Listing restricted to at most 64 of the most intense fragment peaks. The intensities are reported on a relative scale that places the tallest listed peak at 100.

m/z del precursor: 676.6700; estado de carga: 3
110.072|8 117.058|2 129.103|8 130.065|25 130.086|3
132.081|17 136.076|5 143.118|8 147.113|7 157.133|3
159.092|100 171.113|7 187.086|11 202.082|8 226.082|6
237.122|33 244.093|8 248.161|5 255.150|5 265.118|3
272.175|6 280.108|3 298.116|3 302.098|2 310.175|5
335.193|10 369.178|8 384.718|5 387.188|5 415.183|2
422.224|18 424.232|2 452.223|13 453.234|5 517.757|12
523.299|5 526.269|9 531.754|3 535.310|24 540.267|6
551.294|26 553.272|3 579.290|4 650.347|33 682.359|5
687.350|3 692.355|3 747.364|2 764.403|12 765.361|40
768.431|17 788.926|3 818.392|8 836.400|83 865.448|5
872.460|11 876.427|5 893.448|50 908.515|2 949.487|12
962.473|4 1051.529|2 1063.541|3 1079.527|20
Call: SNIHVVNEWIAN[Deamidated]DISSTK
Probability correct: 99%
Mods: deamidation on N12
Theoretical neutral mass: 2026.9960 Da
Share of listed intensity explained: 53%
Bonds covered: 13 of 17
Source protein: Nicotinamide/nicotinic acid mononucleotide adenylyltransferase 1 (NMNAT1, Q9HAN9)
Position in protein: 208-225
Taxon: Homo sapiens
Measured neutral mass: 2026.988 Da
Order not shown by the fragments: S1-N2, I3-H4, V6-N7, N12-D13
Peaks accounted for:
  110.072 imm. H
  129.103 y(1)-H2O
  130.086 y(1)-NH3
  147.113 y(1)
  202.082 b(2)
  226.082 int. NE-H2O
  244.093 int. NE
  248.161 y(2)
  302.098 int. AN[Deamidated]D
  335.193 y(3)
  415.183 int. IAN[Deamidated]D
  422.224 y(4)
  424.232 a(4)
  452.223 b(4)
  523.299 a(5)
  531.754 b(9)-NH3^2
  535.310 y(5)
  540.267 b(9)^2
  551.294 b(5)
  764.403 b(7)
  765.361 y(7)
  818.392 y(8)-H2O
  836.400 y(8)
  865.448 a(8)
  876.427 b(8)-NH3
  893.448 b(8)
  949.487 y(9)
  962.473 y(17)-NH3^2
  1051.529 a(9)
  1079.527 b(9)

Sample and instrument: The material is from Homo sapiens. Digestion protease: trypsin. Frag. method: HCD.